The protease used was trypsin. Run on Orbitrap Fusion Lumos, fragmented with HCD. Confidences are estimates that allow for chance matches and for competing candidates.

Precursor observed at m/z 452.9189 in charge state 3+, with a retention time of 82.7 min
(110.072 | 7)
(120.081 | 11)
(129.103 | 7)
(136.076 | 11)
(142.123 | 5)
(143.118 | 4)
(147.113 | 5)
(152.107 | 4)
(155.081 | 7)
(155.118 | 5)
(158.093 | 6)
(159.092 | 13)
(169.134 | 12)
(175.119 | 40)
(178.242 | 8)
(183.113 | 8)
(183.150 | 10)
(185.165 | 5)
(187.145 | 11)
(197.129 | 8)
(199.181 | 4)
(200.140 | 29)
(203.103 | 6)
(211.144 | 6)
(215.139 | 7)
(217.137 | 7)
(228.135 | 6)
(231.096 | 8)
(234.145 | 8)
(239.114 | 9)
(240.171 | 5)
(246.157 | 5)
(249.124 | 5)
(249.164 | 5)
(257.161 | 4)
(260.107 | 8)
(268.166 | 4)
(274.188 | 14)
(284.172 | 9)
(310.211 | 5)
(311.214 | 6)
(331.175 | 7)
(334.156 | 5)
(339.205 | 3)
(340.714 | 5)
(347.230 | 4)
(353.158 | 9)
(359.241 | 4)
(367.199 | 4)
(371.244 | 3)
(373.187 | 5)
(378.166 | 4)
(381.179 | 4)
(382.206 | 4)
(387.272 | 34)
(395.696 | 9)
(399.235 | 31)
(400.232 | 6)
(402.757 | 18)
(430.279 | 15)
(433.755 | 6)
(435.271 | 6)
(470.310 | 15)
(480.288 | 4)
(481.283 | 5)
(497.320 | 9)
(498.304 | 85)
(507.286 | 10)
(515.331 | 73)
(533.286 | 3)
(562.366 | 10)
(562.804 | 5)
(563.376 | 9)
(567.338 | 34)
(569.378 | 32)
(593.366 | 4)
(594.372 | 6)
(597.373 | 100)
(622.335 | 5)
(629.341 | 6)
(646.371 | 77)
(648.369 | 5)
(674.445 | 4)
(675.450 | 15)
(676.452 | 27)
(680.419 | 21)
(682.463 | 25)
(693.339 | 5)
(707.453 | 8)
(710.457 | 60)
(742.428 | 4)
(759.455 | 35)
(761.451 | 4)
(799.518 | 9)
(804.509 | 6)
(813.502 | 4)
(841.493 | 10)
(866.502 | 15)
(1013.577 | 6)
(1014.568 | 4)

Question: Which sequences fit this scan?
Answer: LTEFWLHALAR
Est. probability: 0.99

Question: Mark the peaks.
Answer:
175.119 y1
246.157 y2
359.241 y3
430.279 y4
567.338 y5
284.172 y5++
680.419 y6
340.714 y6++
866.502 y7
433.755 y7++
1013.577 y8
507.286 y8++
622.335 y10++
215.139 b2
158.093 y1-NH3
562.804 y9-H2O++
197.129 b2-H2O
187.145 a2
110.072 Imm-H
120.081 Imm-F
159.092 Imm-W
Likely interfering peptide: RLEVVLMQLVR, 3+, precursor 452.61. Ions: y2 274.188, y3 387.272, b3 399.235, b4 498.304, y4 515.331, b5 597.373, y5 646.371, b6 710.457, y6 759.455, b7 841.493